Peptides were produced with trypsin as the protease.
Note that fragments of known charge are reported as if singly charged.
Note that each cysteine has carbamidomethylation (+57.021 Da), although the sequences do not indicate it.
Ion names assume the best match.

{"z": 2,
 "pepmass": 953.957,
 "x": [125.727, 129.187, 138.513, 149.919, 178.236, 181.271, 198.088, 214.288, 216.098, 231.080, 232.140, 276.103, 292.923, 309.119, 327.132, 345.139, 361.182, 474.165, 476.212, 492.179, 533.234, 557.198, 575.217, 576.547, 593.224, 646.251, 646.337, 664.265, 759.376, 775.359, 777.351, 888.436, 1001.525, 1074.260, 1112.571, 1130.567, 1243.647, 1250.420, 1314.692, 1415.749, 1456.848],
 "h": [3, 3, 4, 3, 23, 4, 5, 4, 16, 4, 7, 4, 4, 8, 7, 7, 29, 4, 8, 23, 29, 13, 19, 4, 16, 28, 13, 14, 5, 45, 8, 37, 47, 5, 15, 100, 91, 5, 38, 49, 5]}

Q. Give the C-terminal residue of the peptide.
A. Arginine (R).

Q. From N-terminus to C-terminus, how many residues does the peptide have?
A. Peptide length = 17 residues.

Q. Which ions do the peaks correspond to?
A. 198.09 internal SQ-H2O, 216.10 internal SQ, 232.14 y2, 276.10 internal QM[Oxidation], 327.13 b3-H2O, 345.14 b3, 361.18 y3, 474.17 b4-H2O, 476.21 y4, 492.18 b4, 533.23 y5, 575.22 b5-H2O, 593.22 b5, 646.25 b6-H2O, 664.27 b6, 775.36 y7, 777.35 b7, 888.44 y8, 1001.53 y9, 1112.57 y10-H2O, 1130.57 y10, 1243.65 y11, 1314.69 y12, 1415.75 y13

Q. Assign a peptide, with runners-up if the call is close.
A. {"[Acetyl]-SSQM[Oxidation]TAIELLELGDEGR": "99%"}